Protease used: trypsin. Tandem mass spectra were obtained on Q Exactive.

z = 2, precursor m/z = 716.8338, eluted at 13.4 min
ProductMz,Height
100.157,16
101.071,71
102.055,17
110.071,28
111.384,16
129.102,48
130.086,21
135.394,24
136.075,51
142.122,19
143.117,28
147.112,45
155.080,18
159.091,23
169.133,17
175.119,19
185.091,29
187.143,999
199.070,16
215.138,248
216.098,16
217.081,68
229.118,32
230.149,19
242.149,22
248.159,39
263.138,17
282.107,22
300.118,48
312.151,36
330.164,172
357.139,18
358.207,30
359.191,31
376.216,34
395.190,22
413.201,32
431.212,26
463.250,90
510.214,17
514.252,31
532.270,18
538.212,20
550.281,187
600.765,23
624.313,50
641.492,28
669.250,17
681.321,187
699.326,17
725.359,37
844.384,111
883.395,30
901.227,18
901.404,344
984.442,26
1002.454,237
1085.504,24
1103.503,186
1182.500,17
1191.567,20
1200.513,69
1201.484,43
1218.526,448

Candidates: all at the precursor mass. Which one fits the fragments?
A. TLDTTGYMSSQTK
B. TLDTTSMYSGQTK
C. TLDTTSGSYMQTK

It is A, TLDTTGYMSSQTK. Ion matches (b and y): 14 for A, 11 for B and 11 for C.

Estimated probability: 99%
Peak annotations:
ion	m/z
immonium Q	101.07
y1-H2O	129.10
y1-NH3	130.09
immonium Y	136.08
y1	147.11
a2	187.14
DT-H2O internal	199.07
b2	215.14
SQ internal	216.10
DT internal	217.08
LD internal	229.12
y2-H2O	230.15
y2	248.16
b3-H2O	312.15
b3	330.16
y3-H2O	358.21
y3-NH3	359.19
y3	376.22
b4-H2O	413.20
b4	431.21
y4	463.25
b5-H2O	514.25
y5	550.28
y11-H2O^2+	600.77
y6	681.32
y7	844.38
y8	901.40
y9-H2O	984.44
y9	1002.45
y10	1103.50
y11-H2O	1200.51
y11	1218.53